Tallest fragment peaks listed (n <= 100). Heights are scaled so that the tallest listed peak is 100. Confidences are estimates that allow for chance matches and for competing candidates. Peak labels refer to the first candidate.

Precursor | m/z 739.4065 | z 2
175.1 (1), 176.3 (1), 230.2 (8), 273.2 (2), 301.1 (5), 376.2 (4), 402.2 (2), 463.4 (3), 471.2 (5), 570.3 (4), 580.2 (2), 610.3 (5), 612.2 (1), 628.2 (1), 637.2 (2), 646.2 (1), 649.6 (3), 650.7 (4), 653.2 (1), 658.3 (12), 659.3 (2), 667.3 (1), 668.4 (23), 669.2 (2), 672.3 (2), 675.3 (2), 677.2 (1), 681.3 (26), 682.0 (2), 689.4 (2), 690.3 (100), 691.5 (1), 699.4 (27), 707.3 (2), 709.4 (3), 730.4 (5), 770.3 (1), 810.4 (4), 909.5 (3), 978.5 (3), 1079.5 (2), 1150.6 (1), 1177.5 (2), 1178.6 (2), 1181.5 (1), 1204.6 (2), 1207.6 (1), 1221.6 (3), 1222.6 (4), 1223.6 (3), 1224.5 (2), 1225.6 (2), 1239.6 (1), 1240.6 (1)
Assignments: 376.2 y1, 463.4 y2, 610.3 y3, 709.4 y4, 810.4 y5, 909.5 y6, 301.1 b1, 402.2 b2, 668.4 b4, 978.5 y7-H3PO4, 1079.5 y8-H3PO4, 471.2 b3-H3PO4, 570.3 b4-H3PO4, 770.3 b6-H3PO4, 690.3 precursor-H3PO4²⁺, 730.4 precursor-H2O²⁺, 669.2 b4+i
Interpretation: (+229.16)-ATS(+79.97)VTVFSK(+229.16)
Estimated confidence: near certain
Modifications: a TMT 6/10/11-plex tag on the N-terminus, phosphorylation on S3 and a TMT 6/10/11-plex tag on K9; Mass error: -0.7 ppm; Share of listed intensity explained: 57%; Backbone bonds with an ion: 8 of 8; Neutral mass: 1476.798 Da; Residues whose order the peaks leave open: none

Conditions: Organism(s): Homo sapiens. Recorded for this sample: material: liver biopsy; clinical group: chronic hepatitis C virus infection; treatment: before and after direct-acting antiviral therapy mixed in TMT plex. Mass spectrometer used: Orbitrap Fusion. Fragment tolerance: 0.5 m/z.